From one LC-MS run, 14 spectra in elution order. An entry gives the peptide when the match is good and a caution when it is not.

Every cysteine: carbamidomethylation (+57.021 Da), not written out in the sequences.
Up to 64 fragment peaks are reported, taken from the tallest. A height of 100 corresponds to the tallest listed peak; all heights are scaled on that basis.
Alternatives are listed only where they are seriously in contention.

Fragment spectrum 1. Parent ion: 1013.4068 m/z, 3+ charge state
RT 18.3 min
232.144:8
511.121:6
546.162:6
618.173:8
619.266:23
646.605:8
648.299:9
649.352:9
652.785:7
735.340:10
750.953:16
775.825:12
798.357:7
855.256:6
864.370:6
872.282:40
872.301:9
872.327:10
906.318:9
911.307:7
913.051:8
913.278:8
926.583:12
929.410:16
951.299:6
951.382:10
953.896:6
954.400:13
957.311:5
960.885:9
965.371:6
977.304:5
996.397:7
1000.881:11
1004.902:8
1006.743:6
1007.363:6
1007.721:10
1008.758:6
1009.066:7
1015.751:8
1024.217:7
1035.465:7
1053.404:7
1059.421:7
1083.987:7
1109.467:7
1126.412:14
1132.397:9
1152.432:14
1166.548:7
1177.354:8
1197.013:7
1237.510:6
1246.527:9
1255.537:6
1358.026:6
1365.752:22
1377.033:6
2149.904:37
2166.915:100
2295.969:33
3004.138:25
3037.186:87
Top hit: (pyro)-QSSY(ph)SQQPYNNQGQQQNMESSGSQGGR (prob. 90%)
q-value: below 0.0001; Taxon: Homo sapiens; Observed mass: 3037.199 Da; Residues the ladder does not order: Q1-S3, S5-Q7, P8-Y9, N10-Q12, G13-Q15, N17-M18, S21-G25, G26-R27
Peak identities:
  232.144 y2
  648.299 y7
  735.340 y8
  864.370 y9
  1109.467 y11
  1237.510 y12
  619.266 y12++
  775.825 y15++
  953.896 y18++
  2166.915 y20
  1255.537 y23++
  1377.033 y24++
  872.282 b7
  1132.397 b9
  2149.904 y20-NH3
  1246.527 y23-H2O++
  511.121 b4-H2O
  855.256 b7-NH3
  1007.721 prec-NH3+++
  546.162 internal SY(ph)SQ
  954.400 y18++ isotope

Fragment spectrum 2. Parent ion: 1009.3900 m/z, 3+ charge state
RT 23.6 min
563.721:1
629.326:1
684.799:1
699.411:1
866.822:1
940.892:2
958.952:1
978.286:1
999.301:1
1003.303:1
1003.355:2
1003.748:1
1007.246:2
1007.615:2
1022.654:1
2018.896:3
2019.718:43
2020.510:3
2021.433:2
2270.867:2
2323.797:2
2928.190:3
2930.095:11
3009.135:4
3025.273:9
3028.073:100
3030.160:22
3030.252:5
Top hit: KDEETEESEY(ph)DSEHENS(ph)EPVTNIR (prob. 15%) or KDEETEESEY(ph)DS(ph)EHENSEPVTNIR (prob. 10%) or KDEETEES(ph)EY(ph)DSEHENSEPVTNIR (prob. 10%) or KDEETEES(ph)EYDSEHENS(ph)EPVTNIR (prob. 5%)
Localization is not certain.
Observed mass: 3025.148 Da
Peak identities for the first candidate:
  699.411 y6

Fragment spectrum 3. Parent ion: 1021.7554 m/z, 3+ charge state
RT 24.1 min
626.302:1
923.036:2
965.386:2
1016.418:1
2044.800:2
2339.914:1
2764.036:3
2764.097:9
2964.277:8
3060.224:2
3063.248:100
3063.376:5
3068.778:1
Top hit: VAEPGAEATSSTGEES(ph)GS(ph)EHPPAVPMHNK (prob. 5%) or VAEPGAEATSS(ph)TGEESGS(ph)EHPPAVPMHNK (prob. 5%) or VAEPGAEATS(ph)STGEESGS(ph)EHPPAVPMHNK (prob. 5%) or VAEPGAEATSS(ph)TGEES(ph)GSEHPPAVPMHNK (prob. 5%)
Localization is not certain.
Observed mass: 3062.244 Da
Peak identities for the first candidate:
  626.302 y5
  2764.097 y26
  3063.248 prec

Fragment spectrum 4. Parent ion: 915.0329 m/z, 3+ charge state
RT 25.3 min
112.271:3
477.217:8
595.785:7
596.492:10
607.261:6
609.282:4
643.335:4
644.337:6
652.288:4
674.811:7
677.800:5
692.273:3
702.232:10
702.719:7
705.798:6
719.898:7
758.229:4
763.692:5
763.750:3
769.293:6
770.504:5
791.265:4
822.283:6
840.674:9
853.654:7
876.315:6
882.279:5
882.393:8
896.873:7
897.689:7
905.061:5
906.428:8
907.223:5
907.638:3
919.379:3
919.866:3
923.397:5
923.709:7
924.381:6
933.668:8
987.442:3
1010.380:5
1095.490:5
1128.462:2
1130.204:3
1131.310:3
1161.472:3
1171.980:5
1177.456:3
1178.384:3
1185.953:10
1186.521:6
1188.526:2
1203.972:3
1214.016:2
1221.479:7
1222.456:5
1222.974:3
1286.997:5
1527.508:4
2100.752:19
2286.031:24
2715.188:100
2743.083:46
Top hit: GLMAGGRPEGQYSEDEDTDTDEY(ph)K (prob. 80%)
Observed mass: 2742.077 Da
Peak identities:
  763.750 y12++
  2100.752 y17
  1185.953 y20++
  1221.479 y21++
  1286.997 y22++
  643.335 b7
  609.282 b12++
  896.873 b17++
  1177.456 b22++
  1178.384 y9-NH3
  2743.083 prec

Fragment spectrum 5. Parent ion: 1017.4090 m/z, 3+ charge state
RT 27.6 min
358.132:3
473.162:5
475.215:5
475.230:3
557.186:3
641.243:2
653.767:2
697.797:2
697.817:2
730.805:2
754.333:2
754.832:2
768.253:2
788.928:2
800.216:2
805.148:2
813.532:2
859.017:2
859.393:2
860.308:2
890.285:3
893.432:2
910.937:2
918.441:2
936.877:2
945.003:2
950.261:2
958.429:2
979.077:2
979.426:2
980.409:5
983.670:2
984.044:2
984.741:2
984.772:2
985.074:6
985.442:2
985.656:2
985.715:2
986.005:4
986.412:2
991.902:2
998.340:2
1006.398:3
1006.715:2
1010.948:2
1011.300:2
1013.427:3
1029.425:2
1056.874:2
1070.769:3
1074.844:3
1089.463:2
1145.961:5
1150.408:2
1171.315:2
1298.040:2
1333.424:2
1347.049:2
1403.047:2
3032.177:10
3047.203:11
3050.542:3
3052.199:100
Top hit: NDQDTWDY(ph)TNPNLSGQGDPGS(ph)NPNKR (prob. 55%)
Observed mass: 3049.205 Da
Peak identities:
  475.215 y8++
  859.393 y16++
  1145.961 y20++
  1347.049 y23++
  358.132 b3
  473.162 b4
  1333.424 b10
  958.429 y18-NH3++
  1298.040 y23-H3PO4++
  557.186 b5-NH3
  984.741 prec-H3PO4+++
  985.074 prec-H3PO4+++ isotope

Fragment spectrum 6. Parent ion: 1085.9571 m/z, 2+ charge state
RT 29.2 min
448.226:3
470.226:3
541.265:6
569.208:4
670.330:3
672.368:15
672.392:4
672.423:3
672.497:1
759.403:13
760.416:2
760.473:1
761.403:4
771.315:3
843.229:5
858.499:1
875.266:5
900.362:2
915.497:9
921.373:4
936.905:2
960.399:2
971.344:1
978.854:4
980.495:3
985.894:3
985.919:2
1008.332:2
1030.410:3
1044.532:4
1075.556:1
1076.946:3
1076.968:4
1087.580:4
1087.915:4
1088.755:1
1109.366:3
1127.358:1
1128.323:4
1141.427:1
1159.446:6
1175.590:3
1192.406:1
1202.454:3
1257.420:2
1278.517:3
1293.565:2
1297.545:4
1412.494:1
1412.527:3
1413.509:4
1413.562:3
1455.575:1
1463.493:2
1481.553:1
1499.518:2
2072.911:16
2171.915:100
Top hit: SIEGT(ph)ADDEEEGVSPDTAIR (prob. 98%)
Taxon: Homo sapiens; Observed mass: 2169.900 Da; Residues the ladder does not order: S1-I2, G4-E10, G12-V13, P15-R20
Peak identities:
  672.368 y6
  759.403 y7
  915.497 y9
  1044.532 y10
  921.373 y17++
  985.894 y18++
  1127.358 b10
  1412.494 b13
  1499.518 b14
  936.905 y18-H3PO4++
  470.226 b5-H3PO4
  541.265 b6-H3PO4
  771.315 b8-H3PO4
  900.362 b9-H3PO4
  1109.366 b10-H2O
  1481.553 b14-H2O
  1076.946 prec-H2O++

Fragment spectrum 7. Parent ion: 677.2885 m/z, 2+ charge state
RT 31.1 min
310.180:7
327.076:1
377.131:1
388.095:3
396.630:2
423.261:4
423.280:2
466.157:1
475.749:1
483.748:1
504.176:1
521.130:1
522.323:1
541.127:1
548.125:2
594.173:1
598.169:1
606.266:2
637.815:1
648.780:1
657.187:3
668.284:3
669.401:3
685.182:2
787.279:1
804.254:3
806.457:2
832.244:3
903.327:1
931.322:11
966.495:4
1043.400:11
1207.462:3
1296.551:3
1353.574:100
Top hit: GSY(ph)CHFVLYK (prob. 99%)
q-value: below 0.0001; Taxon: Homo sapiens; Observed mass: 1352.562 Da; Residues the ladder does not order: S2-Y3
Peak identities:
  310.180 y2
  423.261 y3
  522.323 y4
  669.401 y5
  806.457 y6
  966.495 y7
  483.748 y7++
  1296.551 y9
  648.780 y9++
  388.095 b3
  548.125 b4
  685.182 b5
  832.244 b6
  931.322 b7
  466.157 b7++
  1207.462 b9
  657.187 a5
  804.254 a6
  903.327 a7
  668.284 prec-H2O++
  1353.574 prec
  541.127 internal Y(ph)CH

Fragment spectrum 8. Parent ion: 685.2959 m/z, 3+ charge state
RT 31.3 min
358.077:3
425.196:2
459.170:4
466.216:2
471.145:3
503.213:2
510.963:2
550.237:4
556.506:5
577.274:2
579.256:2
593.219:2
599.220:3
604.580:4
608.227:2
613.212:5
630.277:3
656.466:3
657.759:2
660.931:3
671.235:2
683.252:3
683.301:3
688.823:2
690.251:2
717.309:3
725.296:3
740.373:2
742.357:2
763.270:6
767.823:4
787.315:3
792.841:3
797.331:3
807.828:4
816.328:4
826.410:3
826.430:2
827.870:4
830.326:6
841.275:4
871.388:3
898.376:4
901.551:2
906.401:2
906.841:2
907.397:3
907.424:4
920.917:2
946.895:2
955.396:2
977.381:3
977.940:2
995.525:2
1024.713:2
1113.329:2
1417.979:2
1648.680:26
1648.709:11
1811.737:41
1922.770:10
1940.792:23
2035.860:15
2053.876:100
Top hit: LEYNY(ph)NSHNVYIMADK (prob. 85%)
Taxon: Aequorea victoria; Observed mass: 2052.866 Da; Residues the ladder does not order: N6-N9, Y11-K16
Peak identities:
  740.373 y6
  767.823 y12++
  1648.680 y13
  1811.737 y14
  1940.792 y15
  763.270 b5
  608.227 b9++
  657.759 b10++
  816.328 y13-NH3++
  1922.770 y15-H2O
  503.213 b4-NH3
  599.220 b9-H2O++
  787.315 b12-NH3++
  2053.876 prec

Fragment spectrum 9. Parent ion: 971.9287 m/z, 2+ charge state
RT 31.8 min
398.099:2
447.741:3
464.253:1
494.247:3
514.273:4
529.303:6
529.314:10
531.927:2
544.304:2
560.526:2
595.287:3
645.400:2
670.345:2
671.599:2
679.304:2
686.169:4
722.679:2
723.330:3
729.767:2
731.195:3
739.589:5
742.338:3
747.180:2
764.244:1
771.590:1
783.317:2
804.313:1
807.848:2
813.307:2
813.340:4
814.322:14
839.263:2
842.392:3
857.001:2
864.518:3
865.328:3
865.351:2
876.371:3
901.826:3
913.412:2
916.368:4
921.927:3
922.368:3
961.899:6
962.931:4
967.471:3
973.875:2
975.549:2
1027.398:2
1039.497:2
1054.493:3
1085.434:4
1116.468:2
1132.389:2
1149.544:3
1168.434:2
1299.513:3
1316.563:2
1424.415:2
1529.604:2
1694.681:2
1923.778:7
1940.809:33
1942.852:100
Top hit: VEGNNLS(ph)QYVDDPVTGR (prob. 70%) or VEGNNLSQY(ph)VDDPVTGR (prob. 20%)
Localization is not certain.
Taxon: Homo sapiens; Observed mass: 1941.843 Da
Peak identities for the first candidate:
  529.314 y5
  1149.544 y10
  1316.563 y11
  922.368 b8
  1085.434 b9
  1299.513 b11
  742.338 y7-NH3
  1694.681 b15-NH3
  962.931 prec-H2O++
  1942.852 prec

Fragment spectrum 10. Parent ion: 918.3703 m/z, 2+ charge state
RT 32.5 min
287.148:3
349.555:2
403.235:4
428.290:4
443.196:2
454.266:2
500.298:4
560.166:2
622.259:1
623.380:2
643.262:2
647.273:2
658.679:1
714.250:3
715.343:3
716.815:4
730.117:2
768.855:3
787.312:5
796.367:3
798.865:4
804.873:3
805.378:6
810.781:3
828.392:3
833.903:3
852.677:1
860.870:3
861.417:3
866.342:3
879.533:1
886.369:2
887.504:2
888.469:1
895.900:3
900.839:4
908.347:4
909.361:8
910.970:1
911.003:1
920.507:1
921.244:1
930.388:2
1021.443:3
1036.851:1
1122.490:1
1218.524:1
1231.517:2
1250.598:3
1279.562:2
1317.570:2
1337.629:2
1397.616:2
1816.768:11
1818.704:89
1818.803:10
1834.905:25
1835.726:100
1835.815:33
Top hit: QM(ox)EDGHTLFDY(ph)EVR (prob. 85%)
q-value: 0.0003; Taxon: Homo sapiens; Observed mass: 1834.726 Da; Residues the ladder does not order: Q1-H6, F9-Y11, E12-R14
Peak identities:
  403.235 y3
  908.347 y6
  1021.443 y7
  1122.490 y8
  714.250 b6
  560.166 b5-NH3
  886.369 prec-CH4SO++
  909.361 prec-H2O++
  1835.726 prec

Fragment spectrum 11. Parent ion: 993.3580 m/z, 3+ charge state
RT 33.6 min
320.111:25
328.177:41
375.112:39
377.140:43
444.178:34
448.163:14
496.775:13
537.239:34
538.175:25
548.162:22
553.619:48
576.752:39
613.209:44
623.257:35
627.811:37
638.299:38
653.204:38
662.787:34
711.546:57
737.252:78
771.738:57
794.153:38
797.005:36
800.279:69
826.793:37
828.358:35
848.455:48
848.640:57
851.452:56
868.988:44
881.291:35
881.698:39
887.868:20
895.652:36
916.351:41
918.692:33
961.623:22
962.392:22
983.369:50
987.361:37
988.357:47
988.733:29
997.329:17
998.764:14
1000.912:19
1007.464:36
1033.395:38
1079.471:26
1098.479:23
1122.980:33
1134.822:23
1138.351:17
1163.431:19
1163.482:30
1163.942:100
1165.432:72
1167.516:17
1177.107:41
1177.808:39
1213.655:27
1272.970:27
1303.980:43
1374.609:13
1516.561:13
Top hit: DGDSYDPY(ph)DFSDTEEEM(ox)PQVHT(ph)PK (prob. 30%) or DGDSYDPY(ph)DFS(ph)DTEEEM(ox)PQVHTPK (prob. 10%) or DGDSYDPY(ph)DFSDT(ph)EEEM(ox)PQVHTPK (prob. 5%)
Localization is not certain.
Observed mass: 2977.052 Da
Peak identities for the first candidate:
  1163.431 y18++
  375.112 b4
  538.175 b5
  653.204 b6
  987.361 prec-H2O+++

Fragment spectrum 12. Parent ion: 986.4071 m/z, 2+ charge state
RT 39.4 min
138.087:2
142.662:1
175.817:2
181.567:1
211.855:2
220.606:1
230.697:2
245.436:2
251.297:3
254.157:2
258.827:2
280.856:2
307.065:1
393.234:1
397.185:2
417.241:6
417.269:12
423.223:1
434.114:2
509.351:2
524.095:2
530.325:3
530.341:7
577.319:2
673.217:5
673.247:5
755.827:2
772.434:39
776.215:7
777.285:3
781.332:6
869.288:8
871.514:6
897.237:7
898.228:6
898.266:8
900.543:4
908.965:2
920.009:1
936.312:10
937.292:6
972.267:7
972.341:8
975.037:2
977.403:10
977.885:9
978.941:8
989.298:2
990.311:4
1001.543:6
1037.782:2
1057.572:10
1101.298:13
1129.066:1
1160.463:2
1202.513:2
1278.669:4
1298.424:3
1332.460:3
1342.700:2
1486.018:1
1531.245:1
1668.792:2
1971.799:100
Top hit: Y(ph)DDYDYGEVNQLLER (prob. 35%) or YDDY(ph)DYGEVNQLLER (prob. 30%) or YDDYDY(ph)GEVNQLLER (prob. 25%)
Localization is not certain.
Observed mass: 1970.800 Da
Peak identities for the first candidate:
  417.241 y3
  530.325 y4
  772.434 y6
  871.514 y7
  1057.572 y9
  972.267 b7
  1101.298 b8
  897.237 b6-H2O
  977.403 prec-H2O++
  977.885 prec-NH3++
  1971.799 prec

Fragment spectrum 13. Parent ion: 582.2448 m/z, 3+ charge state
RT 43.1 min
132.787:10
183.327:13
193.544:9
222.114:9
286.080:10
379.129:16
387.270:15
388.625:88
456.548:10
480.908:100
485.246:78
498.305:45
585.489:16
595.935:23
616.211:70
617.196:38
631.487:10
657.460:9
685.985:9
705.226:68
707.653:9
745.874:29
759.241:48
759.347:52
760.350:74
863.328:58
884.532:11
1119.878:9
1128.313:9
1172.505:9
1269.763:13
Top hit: CTY(ph)RDPLY(ph)EIVR (prob. 70%) or CT(ph)YRDPLY(ph)EIVR (prob. 20%)
Localization is not certain.
Taxon: Homo sapiens; Observed mass: 1743.713 Da
Peak identities for the first candidate:
  387.270 y3
  759.347 y5
  485.246 y7++
  388.625 b5++
  498.305 y4-H2O
  616.211 internal TY(ph)RD

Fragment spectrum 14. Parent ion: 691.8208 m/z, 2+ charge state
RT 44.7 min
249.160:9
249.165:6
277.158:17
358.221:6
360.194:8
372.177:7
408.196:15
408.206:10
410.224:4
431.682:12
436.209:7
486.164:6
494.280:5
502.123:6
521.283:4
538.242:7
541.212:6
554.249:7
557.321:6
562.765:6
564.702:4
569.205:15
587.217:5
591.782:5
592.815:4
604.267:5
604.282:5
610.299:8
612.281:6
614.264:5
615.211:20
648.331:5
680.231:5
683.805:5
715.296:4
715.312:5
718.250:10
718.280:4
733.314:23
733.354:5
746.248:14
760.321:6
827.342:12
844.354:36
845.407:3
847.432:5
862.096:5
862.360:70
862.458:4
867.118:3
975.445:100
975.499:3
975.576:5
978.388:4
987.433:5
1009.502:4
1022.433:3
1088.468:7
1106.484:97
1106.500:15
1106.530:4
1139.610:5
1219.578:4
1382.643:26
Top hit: YLMIEEY(ph)LTK (prob. 99%)
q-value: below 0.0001; Taxon: Homo sapiens; Observed mass: 1381.627 Da; Residues the ladder does not order: Y7-K10
Peak identities:
  604.267 y4
  733.314 y5
  862.360 y6
  431.682 y6++
  975.445 y7
  1106.484 y8
  1219.578 y9
  610.299 y9++
  277.158 b2
  408.196 b3
  521.283 b4
  715.312 y5-H2O
  844.354 y6-H2O
  1088.468 y8-H2O
  249.160 a2
  372.177 internal IEE
  486.164 internal EY(ph)L
  502.123 internal EEY(ph)
  615.211 internal IEEY(ph)

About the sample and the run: Species sampled: Homo sapiens. Sample conditions: strain: HEK293T; material: cell lysate; extract: TiO2 phosphopeptide enrichment. The peptides come from proteins digested with trypsin.